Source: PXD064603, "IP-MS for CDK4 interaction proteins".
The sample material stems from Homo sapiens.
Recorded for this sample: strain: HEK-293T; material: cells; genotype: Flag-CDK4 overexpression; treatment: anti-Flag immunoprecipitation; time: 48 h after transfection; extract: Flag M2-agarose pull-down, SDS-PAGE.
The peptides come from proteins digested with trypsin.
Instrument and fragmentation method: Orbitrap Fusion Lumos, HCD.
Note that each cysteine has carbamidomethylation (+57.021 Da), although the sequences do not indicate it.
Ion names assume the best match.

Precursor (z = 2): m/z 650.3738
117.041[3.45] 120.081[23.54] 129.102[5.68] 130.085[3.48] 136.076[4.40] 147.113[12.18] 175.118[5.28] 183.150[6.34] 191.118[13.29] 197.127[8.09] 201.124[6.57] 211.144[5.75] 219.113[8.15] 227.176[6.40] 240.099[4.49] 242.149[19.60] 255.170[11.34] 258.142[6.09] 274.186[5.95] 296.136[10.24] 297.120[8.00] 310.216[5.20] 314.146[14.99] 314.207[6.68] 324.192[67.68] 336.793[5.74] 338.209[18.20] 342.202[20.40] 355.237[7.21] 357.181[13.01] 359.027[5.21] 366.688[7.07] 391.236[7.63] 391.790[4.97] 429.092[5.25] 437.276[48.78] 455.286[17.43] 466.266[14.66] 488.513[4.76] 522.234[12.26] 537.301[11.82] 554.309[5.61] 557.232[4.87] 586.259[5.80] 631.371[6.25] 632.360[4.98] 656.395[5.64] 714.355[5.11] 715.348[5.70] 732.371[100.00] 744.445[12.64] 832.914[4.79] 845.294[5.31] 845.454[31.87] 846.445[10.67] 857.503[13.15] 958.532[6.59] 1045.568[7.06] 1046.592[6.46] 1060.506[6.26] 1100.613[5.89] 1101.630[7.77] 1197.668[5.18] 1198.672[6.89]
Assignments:
147.113 y1 +K
522.234 y4 +SCQ
732.371 y6 +PL
366.688 y6 2+
845.454 y7 +L
958.532 y8 +L
1045.568 y9 +S
255.170 b2 +(fo)-LL
342.202 b3 +S
455.286 b4 +L
129.102 y1-H2O
130.085 y1-NH3
258.142 y2-NH3
714.355 y6-H2O
715.348 y6-NH3
324.192 b3-H2O
437.276 b4-H2O
227.176 a2
314.207 a3
183.150 LP-CO internal
201.124 LS internal
211.144 LP internal
Possible identities:
1. (fo)-LLSLLPLSCQK	90%
Formula: C58H102N14O17S | Monoisotopic mass: 1298.7268 Da | Organism: Homo sapiens